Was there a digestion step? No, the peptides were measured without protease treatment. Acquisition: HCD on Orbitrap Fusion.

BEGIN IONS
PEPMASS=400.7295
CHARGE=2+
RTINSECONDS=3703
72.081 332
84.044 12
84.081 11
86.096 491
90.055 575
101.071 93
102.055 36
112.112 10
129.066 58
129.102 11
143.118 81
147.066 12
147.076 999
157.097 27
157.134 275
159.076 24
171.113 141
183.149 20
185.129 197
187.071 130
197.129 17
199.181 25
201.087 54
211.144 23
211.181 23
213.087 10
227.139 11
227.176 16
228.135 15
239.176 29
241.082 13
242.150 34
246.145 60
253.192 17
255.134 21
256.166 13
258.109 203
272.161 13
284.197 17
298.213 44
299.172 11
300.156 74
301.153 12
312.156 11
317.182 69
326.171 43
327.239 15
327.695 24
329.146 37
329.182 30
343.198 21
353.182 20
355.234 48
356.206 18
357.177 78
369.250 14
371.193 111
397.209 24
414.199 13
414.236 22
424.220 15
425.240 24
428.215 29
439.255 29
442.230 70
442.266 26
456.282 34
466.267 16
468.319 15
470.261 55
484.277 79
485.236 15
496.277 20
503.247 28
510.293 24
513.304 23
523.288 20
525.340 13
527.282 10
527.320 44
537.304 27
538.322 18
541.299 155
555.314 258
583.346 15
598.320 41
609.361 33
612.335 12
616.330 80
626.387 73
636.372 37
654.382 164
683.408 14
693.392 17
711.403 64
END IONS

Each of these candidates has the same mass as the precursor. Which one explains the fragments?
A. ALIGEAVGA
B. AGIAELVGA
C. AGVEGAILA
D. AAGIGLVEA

Best fit: A
The counts of b and y ions that match are 13 for A, 9 for B, 8 for C and 2 for D.

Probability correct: 99%
Peak annotations: 72.081 = V immonium | 84.044 = E-H2O immonium | 86.096 = L/I immonium | 90.055 = y1 | 102.055 = E immonium | 129.066 = y2-H2O | 129.102 = int(VG-CO) | 143.118 = int(IG-CO) | 147.076 = y2 | 157.097 = int(VG) | 157.134 = a2 | 159.076 = int(GE-CO) | 171.113 = int(IG) | 185.129 = b2 | 187.071 = int(GE) | 199.181 = int(LI-CO) | 201.087 = int(EA) | 227.176 = int(LI) | 228.135 = y3-H2O | 246.145 = y3 | 258.109 = int(GEA) | 284.197 = int(LIG) | 298.213 = b3 | 299.172 = y4-H2O | 300.156 = int(IGE) | 317.182 = y4 | 327.239 = a4 | 355.234 = b4 | 357.177 = int(GEAV) | 371.193 = int(IGEA) | 428.215 = y5-H2O | 456.282 = a5 | 466.267 = b5-H2O | 484.277 = b5 | 485.236 = y6-H2O | 503.247 = y6 | 527.320 = a6 | 537.304 = b6-H2O | 555.314 = b6 | 598.320 = y7-H2O | 616.330 = y7 | 626.387 = a7 | 636.372 = b7-H2O | 654.382 = b7 | 683.408 = a8 | 693.392 = b8-H2O | 711.403 = b8